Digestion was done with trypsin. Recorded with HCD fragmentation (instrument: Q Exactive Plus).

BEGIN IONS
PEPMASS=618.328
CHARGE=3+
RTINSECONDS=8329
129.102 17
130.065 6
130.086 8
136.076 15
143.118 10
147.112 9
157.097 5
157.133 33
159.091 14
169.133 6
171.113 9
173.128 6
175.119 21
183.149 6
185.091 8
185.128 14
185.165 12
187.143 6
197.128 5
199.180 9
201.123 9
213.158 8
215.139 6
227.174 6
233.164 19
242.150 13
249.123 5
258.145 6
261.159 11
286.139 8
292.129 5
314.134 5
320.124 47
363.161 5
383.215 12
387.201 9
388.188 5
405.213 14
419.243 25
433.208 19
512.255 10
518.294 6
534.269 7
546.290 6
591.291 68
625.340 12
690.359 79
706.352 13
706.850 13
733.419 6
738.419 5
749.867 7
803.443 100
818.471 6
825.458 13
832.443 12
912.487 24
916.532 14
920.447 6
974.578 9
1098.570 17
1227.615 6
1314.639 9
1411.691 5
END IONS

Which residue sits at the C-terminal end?
Arginine, R.

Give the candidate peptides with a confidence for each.
ALGLSPSEWSSILEHAR
P(correct): 90%

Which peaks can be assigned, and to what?
157.133 (a(2)), 159.091 (imm(W)), 175.119 (y(1)), 185.128 (b(2)), 242.150 (b(3)), 258.145 (int(GLS)), 314.134 (int(PSE)), 383.215 (y(3)), 512.255 (y(4)), 625.340 (y(5)), 706.352 (y(12)(2+)), 706.850 (y(12)(2+) M+1), 738.419 (y(6)), 749.867 (y(13)(2+)), 825.458 (y(7)), 912.487 (y(8)), 1098.570 (y(9)), 1227.615 (y(10)), 1314.639 (y(11)), 1411.691 (y(12))

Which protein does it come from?
CST complex subunit CTC1 (Ctc1, Q5SUQ9), residues 1091 to 1107.

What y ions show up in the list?
y1, y3, y4, y5, y6, y7, y8, y9, y10, y11, y12 and y13.

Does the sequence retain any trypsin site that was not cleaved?
No, none.